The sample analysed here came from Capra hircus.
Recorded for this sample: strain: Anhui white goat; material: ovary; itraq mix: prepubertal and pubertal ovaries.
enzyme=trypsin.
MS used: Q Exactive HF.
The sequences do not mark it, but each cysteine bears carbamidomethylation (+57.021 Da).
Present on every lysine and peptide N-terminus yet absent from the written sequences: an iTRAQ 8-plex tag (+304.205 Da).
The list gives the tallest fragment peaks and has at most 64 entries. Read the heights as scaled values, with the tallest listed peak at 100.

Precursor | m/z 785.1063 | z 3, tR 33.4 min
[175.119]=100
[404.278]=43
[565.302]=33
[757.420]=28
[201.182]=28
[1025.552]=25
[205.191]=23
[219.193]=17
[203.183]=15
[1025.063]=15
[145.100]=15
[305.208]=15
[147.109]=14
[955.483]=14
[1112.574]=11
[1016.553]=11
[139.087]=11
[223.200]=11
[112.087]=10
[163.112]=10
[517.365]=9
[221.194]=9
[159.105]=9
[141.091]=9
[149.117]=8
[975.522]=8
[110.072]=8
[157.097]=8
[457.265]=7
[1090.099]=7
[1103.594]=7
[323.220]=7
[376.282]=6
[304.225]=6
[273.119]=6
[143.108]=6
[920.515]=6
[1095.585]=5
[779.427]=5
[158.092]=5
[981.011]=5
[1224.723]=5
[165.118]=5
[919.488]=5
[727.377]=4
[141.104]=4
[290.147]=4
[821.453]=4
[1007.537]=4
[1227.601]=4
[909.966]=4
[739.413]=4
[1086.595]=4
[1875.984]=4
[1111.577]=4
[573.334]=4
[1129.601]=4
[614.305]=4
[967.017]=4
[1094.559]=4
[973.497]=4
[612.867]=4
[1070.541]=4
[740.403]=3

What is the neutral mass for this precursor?
Using (m/z − 1.00728) × 3, the mass is 2352.297 Da.

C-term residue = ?
Arginine (R).

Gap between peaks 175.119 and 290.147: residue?
That is a gap of 115.028, so it matches aspartate (D) (residue mass 115.027).

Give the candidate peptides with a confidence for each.
VICKDSERPSGILDR
Est. probability: 99%
Also possible: none

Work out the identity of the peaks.
112.087 = imm R-NH3, 158.092 = y1-NH3, 175.119 = y1, 273.119 = y2-NH3, 290.147 = y2, 376.282 = a1, 404.278 = b1, 457.265 = y8++, 517.365 = b2, 565.302 = y10++, 573.334 = y5, 612.867 = b5++, 614.305 = y11-NH3++, 739.413 = y7-H2O, 740.403 = y7-NH3, 757.420 = y7, 779.427 = parent-NH3+++, 821.453 = ICKD internal, 909.966 = y13-H2O++, 967.017 = y14-NH3++, 975.522 = y14++, 1090.099 = b14++, 1111.577 = y10-H2O, 1112.574 = y10-NH3, 1129.601 = y10, 1224.723 = b5, 1227.601 = y11-NH3

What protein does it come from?
Immunoglobulin V-set domain-containing protein (A0A8C2RJW1), residues 72 to 86; it is shared, with other genes numbering 1.

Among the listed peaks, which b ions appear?
b1, b2, b5 and b14.